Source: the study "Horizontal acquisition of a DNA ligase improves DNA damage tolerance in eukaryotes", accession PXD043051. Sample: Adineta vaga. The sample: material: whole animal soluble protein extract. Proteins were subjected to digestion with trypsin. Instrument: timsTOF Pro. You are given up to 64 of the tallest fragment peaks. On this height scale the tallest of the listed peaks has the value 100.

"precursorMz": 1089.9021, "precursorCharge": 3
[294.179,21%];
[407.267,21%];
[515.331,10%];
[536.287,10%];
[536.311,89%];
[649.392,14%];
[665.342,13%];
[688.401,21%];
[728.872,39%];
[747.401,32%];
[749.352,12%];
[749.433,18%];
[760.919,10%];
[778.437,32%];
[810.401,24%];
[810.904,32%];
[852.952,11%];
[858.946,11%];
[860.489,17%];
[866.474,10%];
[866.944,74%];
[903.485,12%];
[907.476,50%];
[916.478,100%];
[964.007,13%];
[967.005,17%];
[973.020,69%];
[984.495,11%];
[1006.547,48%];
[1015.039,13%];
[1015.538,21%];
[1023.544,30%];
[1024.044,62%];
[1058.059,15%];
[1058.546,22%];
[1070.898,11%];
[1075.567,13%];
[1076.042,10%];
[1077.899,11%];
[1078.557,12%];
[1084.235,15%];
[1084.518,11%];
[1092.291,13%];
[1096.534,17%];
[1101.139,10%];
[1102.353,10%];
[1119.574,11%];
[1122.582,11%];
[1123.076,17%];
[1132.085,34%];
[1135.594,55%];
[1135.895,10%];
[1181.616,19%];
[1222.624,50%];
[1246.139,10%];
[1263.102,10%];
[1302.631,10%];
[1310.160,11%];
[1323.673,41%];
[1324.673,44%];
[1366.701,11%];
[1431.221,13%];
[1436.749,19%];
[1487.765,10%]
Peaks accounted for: y2+ 294.18, y3+ 407.27, y4+ 536.31, y5+ 649.39, b13++ 728.87, y6+ 778.44, b14++ 810.40, b14++ 13C 810.90, b15++ 866.94, y7+ 907.48, b16++ 916.48, b17-H2O++ 964.01, b17++ 973.02, y8+ 1006.55, b18-NH3++ 1015.04, b18-NH3++ 13C 1015.54, b18++ 1023.54, b18++ 13C 1024.04, b19-H2O++ 1058.06, b19-NH3++ 1058.55, p-NH3+++ 1084.24, b20-H2O++ 1122.58, b20-NH3++ 1123.08, y9+ 1135.59, y10+ 1222.62, b23++ 1310.16, y11+ 1323.67, y11+ 13C 1324.67, b24++ 1366.70, b25++ 1431.22, y12+ 1436.75, b26++ 1487.77
Proposed sequence: TPDLKDTLMEALQYLVLTSEVEEIEIFK (95%)
Theoretical neutral mass: 3266.6884 Da
Precursor error: -1.2 ppm
Explained intensity: 71%
Bond coverage: 14 of 27